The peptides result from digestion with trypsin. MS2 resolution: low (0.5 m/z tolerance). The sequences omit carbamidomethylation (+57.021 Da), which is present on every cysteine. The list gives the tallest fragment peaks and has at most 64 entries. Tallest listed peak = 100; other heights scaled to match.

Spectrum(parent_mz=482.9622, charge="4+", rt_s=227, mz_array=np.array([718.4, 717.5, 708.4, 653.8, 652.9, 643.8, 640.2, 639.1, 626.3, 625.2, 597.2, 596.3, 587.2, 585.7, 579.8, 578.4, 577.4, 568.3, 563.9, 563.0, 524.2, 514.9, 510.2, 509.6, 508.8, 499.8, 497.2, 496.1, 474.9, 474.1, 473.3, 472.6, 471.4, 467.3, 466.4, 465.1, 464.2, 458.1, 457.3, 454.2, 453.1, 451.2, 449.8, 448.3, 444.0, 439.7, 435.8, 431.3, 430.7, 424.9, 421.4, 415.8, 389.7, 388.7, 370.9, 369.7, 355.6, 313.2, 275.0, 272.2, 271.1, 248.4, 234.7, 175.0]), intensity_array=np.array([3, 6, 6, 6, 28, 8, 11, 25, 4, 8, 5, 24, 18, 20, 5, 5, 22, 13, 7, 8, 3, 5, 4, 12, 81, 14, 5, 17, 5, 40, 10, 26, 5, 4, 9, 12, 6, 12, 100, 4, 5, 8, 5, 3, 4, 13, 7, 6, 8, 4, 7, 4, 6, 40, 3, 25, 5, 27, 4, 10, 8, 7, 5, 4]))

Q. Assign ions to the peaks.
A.
  457.3 y7 2+
  508.8 b8 2+
  388.7 y6 2+
  652.9 y10 2+
  313.2 b5 2+
  639.1 y5
  369.7 b6 2+
  596.3 y9 2+
  577.4 b9 2+
  585.7 b14 3+
  496.1 b4
  499.8 b8-H2O 2+
  568.3 b9-H2O 2+
  640.2 y5 isotope
  272.2 y2-H2O
  625.2 b5
  497.2 b4 isotope
  514.9 y8 2+
  175.0 y1
  626.3 b5 isotope

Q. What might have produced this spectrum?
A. SRDHELYDHHGEYDR
ID confidence: 99%

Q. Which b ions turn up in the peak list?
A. b4, b5, b6, b8, b9 and b14.

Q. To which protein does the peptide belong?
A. QKR58E-1 (qkr58E-1, O44435), residues 289 to 303.